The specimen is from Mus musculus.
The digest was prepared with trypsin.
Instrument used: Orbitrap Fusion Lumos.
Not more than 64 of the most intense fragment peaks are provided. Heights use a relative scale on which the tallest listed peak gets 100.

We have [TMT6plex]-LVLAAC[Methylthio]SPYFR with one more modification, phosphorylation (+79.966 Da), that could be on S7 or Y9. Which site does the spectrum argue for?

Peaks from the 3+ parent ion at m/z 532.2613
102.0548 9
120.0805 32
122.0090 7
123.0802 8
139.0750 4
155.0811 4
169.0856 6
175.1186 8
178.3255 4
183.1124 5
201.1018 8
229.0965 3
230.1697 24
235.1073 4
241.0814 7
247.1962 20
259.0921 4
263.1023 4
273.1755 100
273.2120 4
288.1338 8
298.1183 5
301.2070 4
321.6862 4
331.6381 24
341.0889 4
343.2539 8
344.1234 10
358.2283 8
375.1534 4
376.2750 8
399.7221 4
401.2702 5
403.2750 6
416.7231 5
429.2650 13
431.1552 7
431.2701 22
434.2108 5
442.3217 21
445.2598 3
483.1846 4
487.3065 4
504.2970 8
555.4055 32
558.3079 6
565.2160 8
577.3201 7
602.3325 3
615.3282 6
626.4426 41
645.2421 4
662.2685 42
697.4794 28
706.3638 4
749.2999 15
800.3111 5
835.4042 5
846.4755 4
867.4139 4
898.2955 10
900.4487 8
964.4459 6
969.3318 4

Y9 bears the modification, and the peptide is [TMT6plex]-LVLAAC[Methylthio]SPY[Phospho]FR. Supporting ion data: y4^2+ at 331.6381, y3 at 565.2160 and y4 at 662.2685. Fit: Y9, not S7.

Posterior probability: 99%
Matched peaks: 175.1186 is y1, 565.2160 is y3, 662.2685 is y4, 331.6381 is y4^2+, 749.2999 is y5, 375.1534 is y5^2+, 898.2955 is y6, 969.3318 is y7, 343.2539 is b1, 442.3217 is b2, 555.4055 is b3, 626.4426 is b4, 697.4794 is b5, 846.4755 is b6, 645.2421 is y4-NH3, 341.0889 is int(PY[Phospho]), 120.0805 is imm F, 230.1697 is whole tag